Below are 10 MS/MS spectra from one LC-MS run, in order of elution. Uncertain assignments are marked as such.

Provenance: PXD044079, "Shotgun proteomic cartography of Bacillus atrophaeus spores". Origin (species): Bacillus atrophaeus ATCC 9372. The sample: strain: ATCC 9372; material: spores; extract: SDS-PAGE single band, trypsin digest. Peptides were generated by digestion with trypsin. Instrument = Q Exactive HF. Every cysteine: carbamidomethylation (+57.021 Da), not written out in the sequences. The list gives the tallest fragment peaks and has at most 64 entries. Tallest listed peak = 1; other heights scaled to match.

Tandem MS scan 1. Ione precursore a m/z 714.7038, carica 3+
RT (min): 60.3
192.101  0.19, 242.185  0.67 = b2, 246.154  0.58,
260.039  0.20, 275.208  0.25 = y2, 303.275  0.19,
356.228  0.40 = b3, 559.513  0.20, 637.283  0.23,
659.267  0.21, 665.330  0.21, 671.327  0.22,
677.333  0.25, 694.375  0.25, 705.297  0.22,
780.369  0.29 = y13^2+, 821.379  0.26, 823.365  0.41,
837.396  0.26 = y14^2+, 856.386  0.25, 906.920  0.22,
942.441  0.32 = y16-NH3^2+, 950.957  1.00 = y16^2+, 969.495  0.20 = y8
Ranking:
1) LKNINMTMINNTNTELKK, carrying a sodium ion in place of a proton (+21.982 Da) at an undetermined site [toss-up, 40%]

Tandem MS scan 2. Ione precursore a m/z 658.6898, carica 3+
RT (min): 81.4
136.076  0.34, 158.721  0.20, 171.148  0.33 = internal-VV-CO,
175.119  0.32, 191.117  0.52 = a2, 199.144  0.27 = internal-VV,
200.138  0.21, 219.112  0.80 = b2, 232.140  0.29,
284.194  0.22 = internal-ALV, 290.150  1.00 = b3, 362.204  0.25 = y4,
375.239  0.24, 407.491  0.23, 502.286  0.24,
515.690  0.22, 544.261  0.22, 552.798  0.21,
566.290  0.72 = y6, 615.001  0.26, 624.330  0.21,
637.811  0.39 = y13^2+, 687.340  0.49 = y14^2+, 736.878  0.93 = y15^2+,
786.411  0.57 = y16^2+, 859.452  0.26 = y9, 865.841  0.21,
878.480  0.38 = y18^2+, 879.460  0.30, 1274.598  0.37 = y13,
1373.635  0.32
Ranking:
1) FAALVVVGDKN(+0.98)GHVGFGTGK [likely, 80%]

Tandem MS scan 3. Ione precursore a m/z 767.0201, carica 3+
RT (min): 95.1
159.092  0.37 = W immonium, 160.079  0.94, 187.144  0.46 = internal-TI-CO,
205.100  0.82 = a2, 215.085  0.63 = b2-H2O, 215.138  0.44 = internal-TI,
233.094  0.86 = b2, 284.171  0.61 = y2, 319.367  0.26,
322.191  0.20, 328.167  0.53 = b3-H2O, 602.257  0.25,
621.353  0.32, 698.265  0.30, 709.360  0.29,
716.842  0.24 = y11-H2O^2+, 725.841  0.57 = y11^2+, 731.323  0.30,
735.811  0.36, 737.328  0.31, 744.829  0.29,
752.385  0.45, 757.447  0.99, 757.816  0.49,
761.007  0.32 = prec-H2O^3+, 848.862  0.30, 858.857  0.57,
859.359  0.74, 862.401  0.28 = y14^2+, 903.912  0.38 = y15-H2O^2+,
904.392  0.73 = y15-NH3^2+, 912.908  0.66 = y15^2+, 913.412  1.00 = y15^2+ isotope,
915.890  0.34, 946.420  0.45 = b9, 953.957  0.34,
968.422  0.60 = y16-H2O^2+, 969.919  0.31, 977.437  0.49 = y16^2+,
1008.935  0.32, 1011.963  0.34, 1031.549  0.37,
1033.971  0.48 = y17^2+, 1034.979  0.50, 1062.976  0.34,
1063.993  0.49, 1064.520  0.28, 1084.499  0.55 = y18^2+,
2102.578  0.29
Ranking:
1) MTIETGSEPQVYNVEIWHK with a potassium ion in place of a proton (+37.956 Da); the site is not settled [toss-up, 40%]

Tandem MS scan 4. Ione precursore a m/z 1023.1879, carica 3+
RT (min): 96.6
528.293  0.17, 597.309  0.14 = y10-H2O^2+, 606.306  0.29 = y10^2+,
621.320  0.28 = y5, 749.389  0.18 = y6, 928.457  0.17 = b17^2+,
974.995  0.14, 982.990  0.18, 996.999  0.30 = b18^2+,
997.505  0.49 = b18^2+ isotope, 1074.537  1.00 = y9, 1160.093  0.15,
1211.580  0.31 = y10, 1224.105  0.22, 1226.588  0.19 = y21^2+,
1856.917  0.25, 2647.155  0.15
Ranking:
1) TLGETIAGHEIKDYDVIHPLDQPFTEK as its M+1 isotope [toss-up, 60%]

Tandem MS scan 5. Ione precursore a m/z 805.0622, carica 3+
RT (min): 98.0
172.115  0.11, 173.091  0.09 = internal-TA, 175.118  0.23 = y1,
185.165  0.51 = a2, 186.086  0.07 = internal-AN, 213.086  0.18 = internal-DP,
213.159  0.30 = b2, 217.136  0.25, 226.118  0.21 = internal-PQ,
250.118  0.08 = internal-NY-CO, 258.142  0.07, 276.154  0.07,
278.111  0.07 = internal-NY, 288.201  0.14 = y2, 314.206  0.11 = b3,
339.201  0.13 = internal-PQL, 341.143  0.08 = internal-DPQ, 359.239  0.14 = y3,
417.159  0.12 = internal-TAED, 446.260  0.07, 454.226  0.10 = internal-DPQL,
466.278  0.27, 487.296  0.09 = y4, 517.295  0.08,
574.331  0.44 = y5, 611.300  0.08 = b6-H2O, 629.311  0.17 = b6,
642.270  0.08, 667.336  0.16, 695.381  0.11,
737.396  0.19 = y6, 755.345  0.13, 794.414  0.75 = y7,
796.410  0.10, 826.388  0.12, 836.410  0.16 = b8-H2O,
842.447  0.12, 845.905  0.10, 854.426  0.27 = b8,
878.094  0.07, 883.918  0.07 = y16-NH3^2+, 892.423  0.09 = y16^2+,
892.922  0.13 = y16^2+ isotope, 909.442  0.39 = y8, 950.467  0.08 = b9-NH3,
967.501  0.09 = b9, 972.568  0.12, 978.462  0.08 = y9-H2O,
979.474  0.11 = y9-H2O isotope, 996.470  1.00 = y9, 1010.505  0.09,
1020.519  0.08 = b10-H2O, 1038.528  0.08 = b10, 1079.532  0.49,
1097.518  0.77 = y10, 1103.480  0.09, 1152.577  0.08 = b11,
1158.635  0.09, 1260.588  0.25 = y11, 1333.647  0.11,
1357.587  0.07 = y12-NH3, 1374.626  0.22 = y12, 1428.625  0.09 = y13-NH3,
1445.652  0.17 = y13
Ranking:
1) VLTAEDPQLANYTSDGYSQALR as its M+1 isotope [near certain, 99%]
Modified residues: none; Bonds covered: 17 of 21; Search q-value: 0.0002; Residues the ladder does not order: V1-L2, A4-D6, P7-Q8

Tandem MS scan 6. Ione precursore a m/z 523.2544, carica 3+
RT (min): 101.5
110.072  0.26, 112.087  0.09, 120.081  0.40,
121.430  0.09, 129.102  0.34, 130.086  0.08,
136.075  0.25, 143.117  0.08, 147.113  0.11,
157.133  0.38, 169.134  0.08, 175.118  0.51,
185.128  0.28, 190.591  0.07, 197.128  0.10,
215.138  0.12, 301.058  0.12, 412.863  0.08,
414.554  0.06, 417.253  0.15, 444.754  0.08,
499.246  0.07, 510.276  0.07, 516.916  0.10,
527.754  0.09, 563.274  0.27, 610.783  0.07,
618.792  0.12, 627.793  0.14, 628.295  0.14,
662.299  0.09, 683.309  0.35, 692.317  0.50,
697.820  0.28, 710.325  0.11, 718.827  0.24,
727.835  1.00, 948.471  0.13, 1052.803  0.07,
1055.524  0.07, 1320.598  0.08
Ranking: not identified

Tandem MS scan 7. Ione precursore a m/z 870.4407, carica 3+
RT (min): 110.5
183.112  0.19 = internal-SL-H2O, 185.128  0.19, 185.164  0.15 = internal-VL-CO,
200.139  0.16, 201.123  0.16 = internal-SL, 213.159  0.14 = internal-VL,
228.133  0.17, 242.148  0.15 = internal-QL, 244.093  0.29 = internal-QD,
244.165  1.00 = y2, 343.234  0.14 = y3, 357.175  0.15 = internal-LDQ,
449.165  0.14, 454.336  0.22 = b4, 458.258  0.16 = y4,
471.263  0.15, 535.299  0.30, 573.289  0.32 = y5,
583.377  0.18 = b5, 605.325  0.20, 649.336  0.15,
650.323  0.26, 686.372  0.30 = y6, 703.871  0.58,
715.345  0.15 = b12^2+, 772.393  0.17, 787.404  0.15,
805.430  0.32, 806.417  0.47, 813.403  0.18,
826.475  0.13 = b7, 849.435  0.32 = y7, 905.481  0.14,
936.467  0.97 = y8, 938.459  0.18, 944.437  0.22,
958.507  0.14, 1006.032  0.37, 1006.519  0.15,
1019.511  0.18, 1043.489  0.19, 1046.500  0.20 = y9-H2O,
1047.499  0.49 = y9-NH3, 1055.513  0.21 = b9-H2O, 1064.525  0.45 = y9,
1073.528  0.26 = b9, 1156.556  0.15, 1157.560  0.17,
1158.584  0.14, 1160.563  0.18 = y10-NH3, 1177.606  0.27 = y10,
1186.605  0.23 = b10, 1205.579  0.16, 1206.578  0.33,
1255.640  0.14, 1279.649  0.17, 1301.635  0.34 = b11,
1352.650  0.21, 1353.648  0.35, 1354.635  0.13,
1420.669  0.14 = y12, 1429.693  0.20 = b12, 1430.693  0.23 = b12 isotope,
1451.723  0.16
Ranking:
1) KVLLEQDCSLDQLQSYIDDVPK as its M+3 isotope [near certain, 99%]
Modified residues: only the fixed ones; Bonds covered: 15 of 21; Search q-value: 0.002; Residues the ladder does not order: K1-L4, Q6-D7, C8-S9, P21-K22

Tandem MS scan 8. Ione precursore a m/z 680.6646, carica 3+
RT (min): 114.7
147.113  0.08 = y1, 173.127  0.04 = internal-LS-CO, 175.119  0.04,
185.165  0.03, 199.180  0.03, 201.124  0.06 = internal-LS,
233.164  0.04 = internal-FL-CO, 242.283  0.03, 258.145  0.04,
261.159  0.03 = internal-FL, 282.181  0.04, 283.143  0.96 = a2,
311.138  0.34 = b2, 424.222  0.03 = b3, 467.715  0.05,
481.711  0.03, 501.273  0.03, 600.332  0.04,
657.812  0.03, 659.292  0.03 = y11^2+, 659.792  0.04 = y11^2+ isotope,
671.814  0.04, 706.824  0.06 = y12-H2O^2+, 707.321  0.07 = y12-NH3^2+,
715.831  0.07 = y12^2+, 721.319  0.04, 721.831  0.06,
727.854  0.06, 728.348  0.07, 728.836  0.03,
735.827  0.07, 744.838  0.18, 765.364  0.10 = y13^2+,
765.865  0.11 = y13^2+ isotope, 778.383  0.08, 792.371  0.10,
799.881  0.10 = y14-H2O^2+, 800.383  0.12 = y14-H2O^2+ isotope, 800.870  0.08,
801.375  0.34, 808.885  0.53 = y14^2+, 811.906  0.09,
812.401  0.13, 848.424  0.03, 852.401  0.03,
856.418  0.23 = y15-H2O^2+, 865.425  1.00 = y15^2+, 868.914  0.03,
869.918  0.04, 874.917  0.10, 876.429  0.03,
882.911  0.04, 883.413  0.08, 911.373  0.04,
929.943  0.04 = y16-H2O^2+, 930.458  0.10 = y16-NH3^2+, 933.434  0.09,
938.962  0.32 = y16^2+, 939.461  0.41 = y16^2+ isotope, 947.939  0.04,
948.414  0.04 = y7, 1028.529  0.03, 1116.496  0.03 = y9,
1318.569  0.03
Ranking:
1) YFLSVISNPAYFPINEK and a calcium ion in place of two protons (+37.947 Da), position not fixed by the fragments [very likely, 90%]

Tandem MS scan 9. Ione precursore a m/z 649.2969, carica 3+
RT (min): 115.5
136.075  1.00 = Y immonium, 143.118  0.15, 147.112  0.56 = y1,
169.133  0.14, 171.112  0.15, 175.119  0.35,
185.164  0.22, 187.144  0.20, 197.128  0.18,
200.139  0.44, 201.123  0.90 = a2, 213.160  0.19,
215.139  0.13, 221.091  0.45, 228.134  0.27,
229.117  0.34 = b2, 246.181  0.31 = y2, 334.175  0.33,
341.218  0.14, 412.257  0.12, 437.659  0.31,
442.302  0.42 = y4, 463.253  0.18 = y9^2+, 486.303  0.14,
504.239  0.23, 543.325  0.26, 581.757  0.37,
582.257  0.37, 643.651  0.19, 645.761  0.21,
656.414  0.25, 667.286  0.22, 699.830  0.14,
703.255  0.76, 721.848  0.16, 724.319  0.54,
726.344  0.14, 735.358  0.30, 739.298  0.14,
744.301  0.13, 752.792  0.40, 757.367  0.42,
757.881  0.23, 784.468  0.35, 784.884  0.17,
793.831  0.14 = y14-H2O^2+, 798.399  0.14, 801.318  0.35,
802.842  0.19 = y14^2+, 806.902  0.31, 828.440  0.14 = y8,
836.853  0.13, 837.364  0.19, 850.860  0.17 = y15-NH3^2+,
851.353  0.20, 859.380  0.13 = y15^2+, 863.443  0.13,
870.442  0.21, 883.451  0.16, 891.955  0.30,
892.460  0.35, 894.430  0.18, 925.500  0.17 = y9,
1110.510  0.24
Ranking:
1) DLLSEYDFPGDDVPVVK, carrying a calcium ion in place of two protons (+37.947 Da) at an undetermined site [toss-up, 40%]

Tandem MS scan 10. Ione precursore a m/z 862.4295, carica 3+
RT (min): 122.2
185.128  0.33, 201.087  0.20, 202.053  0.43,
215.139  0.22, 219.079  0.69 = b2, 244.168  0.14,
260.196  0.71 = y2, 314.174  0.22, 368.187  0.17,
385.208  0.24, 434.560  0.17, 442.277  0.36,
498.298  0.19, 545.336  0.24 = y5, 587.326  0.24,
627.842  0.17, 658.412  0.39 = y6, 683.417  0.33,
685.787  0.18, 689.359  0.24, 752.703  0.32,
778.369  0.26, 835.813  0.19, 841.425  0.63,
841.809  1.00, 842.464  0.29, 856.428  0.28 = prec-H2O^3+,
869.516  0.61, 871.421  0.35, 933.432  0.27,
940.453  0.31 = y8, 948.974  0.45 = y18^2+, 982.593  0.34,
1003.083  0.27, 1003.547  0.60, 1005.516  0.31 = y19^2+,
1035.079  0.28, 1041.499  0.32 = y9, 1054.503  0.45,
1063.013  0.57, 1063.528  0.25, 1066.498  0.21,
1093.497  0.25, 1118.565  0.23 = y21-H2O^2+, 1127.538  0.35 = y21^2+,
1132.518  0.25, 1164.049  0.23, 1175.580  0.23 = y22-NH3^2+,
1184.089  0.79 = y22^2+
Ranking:
1) AM(+15.99)LEDISVLTGGEVITEDLGLDLK with a potassium ion in place of a proton (+37.956 Da) (unlocalised) [toss-up, 40%]